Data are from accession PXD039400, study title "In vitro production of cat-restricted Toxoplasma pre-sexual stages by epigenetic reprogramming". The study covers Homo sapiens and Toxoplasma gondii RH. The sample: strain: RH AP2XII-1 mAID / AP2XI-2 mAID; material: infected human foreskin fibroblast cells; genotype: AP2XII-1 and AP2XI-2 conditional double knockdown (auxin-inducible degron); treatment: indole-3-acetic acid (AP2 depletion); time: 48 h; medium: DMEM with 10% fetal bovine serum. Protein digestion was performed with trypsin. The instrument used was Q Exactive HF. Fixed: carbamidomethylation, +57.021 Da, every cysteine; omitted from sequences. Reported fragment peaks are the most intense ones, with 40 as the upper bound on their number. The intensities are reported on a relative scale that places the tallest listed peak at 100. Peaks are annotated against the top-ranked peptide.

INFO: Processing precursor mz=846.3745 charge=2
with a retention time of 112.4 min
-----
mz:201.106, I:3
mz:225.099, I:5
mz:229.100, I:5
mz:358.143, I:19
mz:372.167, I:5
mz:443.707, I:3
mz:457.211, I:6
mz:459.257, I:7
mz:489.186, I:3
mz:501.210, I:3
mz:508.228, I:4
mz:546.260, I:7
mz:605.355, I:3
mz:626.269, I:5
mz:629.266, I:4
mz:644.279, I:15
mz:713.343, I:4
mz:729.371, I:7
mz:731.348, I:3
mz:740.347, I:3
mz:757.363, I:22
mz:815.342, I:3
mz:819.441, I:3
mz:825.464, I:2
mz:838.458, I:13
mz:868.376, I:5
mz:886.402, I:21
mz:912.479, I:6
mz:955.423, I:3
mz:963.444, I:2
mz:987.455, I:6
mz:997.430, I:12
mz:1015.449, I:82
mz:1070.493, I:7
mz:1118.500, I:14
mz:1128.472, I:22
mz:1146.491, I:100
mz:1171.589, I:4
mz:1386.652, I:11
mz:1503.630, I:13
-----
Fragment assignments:
mz,ion
546.260,y(5)
644.279,b(5)
757.363,b(6) +I
886.402,b(7) +E
443.707,b(7)++
1015.449,b(8) +E
508.228,b(8)++
1146.491,b(9) +M
1503.630,b(12) +PME
626.269,b(5)-H2O
997.430,b(8)-H2O
1128.472,b(9)-H2O
729.371,a(6)
987.455,a(8)
1118.500,a(9)
201.106,internal MP-CO
229.100,internal MP
358.143,internal EMP
457.211,internal PMEV
489.186,internal EMPM
Candidates, best first:
  HYNTQIEEMPMEVA | 0.90
Formula: C72H110N18O25S2
Backbone bonds with an ion: 6 of 13
Source protein: RNA helicase (BN1205_001330, A0A0F7VFL4)
Location: 396-409
Protein's organism: Toxoplasma gondii
Observed mass: 1690.734 Da